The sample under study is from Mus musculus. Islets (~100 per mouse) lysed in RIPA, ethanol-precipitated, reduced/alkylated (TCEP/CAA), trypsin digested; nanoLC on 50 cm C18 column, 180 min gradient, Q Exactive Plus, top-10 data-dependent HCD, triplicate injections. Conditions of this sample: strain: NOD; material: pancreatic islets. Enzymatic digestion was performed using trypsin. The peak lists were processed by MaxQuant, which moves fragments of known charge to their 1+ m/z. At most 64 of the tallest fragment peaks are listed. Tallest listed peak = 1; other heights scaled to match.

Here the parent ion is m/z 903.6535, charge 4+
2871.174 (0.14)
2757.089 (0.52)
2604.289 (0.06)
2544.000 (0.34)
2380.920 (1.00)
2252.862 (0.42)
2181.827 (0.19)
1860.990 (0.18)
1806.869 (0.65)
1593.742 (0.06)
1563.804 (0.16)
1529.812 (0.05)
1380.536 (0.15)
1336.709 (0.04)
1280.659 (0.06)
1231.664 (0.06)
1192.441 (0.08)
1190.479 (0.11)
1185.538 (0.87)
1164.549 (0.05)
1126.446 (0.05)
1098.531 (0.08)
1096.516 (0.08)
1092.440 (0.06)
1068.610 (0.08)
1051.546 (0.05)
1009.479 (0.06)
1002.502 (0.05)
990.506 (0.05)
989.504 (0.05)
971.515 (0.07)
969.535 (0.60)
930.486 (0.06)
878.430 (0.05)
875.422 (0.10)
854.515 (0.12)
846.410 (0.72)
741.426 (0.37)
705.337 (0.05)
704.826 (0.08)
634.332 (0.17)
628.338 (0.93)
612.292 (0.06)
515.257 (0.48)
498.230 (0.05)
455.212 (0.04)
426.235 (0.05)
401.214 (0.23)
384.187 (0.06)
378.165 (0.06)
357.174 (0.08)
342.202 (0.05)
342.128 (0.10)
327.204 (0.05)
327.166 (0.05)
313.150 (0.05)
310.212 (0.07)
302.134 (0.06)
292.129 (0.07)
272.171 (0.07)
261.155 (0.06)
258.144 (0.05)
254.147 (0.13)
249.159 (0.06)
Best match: YDDSQDHFC(+57.02)ELDDERSPAAQYVDLLLNPER at M+1, likely, 70%; alternatively YDDSQDHFC(+57.02)ELDDERSPAAQ(+0.98)YVDLLLNPER, unlikely, 15%
From protein: ERO1-like protein beta (Ero1b, Q8R2E9)
Position in protein: 157-186
Explained peaks, assuming the first:
y3: 401.214
y4: 515.257
y5: 628.338
y6: 741.426
y7: 854.515
y8: 969.535
y9: 1068.610
y10: 1231.664
b19^2: 1126.446
b20^2: 1190.479
b23: 2757.089
y3-17: 384.187
y4-17: 498.230
int. SPAA: 327.166
int. DLL: 342.202
int. YVD: 378.165